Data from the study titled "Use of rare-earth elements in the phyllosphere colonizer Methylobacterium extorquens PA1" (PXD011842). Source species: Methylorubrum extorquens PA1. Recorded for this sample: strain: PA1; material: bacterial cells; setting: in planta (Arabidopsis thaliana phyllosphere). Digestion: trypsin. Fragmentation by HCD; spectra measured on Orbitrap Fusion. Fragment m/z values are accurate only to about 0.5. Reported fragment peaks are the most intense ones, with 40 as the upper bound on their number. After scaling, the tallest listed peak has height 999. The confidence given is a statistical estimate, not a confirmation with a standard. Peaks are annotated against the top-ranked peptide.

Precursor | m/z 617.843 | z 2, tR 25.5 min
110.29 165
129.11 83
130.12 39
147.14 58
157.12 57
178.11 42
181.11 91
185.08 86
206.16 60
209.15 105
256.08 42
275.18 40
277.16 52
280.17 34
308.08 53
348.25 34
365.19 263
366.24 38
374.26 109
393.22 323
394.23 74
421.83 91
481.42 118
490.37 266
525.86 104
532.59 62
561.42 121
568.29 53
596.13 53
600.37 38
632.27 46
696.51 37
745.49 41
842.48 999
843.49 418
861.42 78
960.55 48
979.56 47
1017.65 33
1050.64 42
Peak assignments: 147.14 (y1 +K) | 275.18 (y3 +GA) | 374.26 (y4 +V) | 632.27 (y6 +EE) | 745.49 (y7 +I) | 842.48 (y8 +P) | 421.83 (y8^2) | 979.56 (y9 +H) | 1050.64 (y10 +A) | 525.86 (y10^2) | 561.42 (y11^2 +A) | 185.08 (b2 +LA) | 256.08 (b3 +A) | 393.22 (b4 +H) | 490.37 (b5 +P) | 861.42 (b8 +IEE) | 960.55 (b9 +V) | 1017.65 (b10 +G) | 129.11 (y1-H2O) | 157.12 (a2) | 365.19 (a4) | 394.23 (b4 13C) | 843.49 (y8 13C)
Call: LAAHPIEEVGAK (99%)
Mods: none | Cleavages seen: 10 of 11 | Protein: Ketol-acid reductoisomerase (NADP(+)) (ilvC, A9VZF3) | Position in protein: 309-320 | Protein's organism: Methylorubrum extorquens | Precursor neutral mass: 1233.671 Da | Order not fixed by the main ion series: none